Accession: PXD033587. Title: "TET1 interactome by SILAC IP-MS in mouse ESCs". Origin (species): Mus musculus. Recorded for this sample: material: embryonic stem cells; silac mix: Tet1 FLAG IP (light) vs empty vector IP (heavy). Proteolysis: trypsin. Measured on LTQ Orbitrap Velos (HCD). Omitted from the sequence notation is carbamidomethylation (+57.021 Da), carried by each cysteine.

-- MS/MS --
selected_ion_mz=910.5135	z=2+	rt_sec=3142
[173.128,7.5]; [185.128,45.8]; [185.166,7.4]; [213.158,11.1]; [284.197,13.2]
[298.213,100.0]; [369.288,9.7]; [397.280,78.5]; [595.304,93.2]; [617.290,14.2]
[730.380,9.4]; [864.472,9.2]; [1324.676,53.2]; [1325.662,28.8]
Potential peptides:
- ALIVVPYAEGVIPDETK(+6) (0.90)
Formula: C78[13C]6H136N18O26
Calculated monoisotopic mass: 1819.0074 Da
Mass error: +2.7 ppm
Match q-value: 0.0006
Protein: Serine and arginine-rich splicing factor 11 (Srsf11, E9Q6E5)
Peak assignments: {"b2": 185.128, "int(IV-CO)": 185.166, "int(IV)": 213.158, "b3": 298.213, "a4": 369.288, "b4": 397.280, "y5": 595.304, "int(PYAEGV)": 617.290, "y8": 864.472, "y12": 1324.676}